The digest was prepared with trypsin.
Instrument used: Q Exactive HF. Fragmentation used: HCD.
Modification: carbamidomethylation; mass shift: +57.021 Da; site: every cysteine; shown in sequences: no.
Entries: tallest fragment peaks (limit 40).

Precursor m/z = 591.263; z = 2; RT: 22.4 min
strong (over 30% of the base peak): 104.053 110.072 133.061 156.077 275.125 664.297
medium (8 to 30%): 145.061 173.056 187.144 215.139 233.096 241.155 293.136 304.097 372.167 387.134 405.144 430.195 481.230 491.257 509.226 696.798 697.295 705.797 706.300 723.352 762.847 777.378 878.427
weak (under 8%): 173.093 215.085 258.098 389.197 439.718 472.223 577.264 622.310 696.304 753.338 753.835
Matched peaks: 104.05 [imm M], 110.07 [imm H], 145.06 [a2], 156.08 [y1], 173.06 [b2], 187.14 [int(TI-CO)], 215.09 [int(MT-H2O)], 215.14 [int(TI)], 233.10 [int(MT)], 275.13 [y2-H2O], 293.14 [y2], 304.10 [b3], 372.17 [int(SFH)], 387.13 [b4-H2O], 389.20 [y6^2], 405.14 [b4], 430.20 [y3], 439.72 [y7^2], 509.23 [int(SFHH)], 577.26 [y4], 664.30 [y5], 777.38 [y6], 878.43 [y7]
Proposed peptide: DGMTISFHHH
Confidence: secure, 99%
Elemental formula: C51H72N16O15S
Calculated monoisotopic mass: 1180.5084 Da
Explained intensity: 70%
Cleavages seen: 8 of 9
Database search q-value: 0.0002
Residues the ladder does not order: D1-G2